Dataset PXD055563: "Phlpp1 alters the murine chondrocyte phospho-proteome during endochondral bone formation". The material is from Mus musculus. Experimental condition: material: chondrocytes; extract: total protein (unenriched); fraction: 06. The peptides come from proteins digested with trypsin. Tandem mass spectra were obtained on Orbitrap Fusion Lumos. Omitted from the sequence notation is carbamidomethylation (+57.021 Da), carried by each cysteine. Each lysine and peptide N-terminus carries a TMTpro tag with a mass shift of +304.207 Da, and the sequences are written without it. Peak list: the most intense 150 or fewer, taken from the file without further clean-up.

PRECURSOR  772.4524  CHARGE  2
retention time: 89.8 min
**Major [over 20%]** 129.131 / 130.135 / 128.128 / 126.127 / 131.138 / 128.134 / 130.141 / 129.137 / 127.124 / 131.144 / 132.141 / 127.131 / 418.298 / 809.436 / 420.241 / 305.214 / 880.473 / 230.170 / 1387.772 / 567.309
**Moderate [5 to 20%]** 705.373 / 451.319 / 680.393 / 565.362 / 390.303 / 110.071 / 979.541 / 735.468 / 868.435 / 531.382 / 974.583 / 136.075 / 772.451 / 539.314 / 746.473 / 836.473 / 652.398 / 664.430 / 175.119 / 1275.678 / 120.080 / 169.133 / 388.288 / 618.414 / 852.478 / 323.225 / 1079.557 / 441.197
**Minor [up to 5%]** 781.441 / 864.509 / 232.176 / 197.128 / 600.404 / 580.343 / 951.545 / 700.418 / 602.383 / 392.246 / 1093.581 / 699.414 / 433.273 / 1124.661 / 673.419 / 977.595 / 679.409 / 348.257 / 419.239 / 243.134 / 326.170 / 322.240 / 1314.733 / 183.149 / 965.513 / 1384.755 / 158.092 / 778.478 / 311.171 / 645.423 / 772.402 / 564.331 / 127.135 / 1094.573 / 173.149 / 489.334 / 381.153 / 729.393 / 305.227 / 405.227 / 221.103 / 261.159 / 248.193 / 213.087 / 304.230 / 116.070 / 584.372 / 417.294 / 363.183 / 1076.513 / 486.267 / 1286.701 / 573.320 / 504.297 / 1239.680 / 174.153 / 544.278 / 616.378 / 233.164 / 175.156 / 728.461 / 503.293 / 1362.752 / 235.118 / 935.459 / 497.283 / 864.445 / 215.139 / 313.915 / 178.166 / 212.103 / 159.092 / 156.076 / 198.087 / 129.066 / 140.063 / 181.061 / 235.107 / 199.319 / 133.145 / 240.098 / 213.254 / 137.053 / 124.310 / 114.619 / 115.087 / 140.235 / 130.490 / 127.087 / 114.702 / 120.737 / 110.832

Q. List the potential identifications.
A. DFLEAVNK
Reliability: 99%

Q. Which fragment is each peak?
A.
451.319 → y1
565.362 → y2
664.430 → y3
735.468 → y4
864.509 → y5
977.595 → y6
1124.661 → y7
420.241 → b1
567.309 → b2
680.393 → b3
809.436 → b4
880.473 → b5
979.541 → b6
1093.581 → b7
392.246 → a1
539.314 → a2
652.398 → a3
781.441 → a4
852.478 → a5
951.545 → a6
772.451 → precursor++
120.080 → imm F
305.214 → tag ion
126.127 → tag reporter
127.124 → tag reporter
127.131 → tag reporter
127.135 → tag reporter
128.128 → tag reporter
128.134 → tag reporter
129.131 → tag reporter
129.137 → tag reporter
130.135 → tag reporter
130.141 → tag reporter
131.138 → tag reporter
131.144 → tag reporter
132.141 → tag reporter
133.145 → tag reporter

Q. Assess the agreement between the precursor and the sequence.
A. Against the calculated m/z of 772.4524, the error is 0.0 ppm.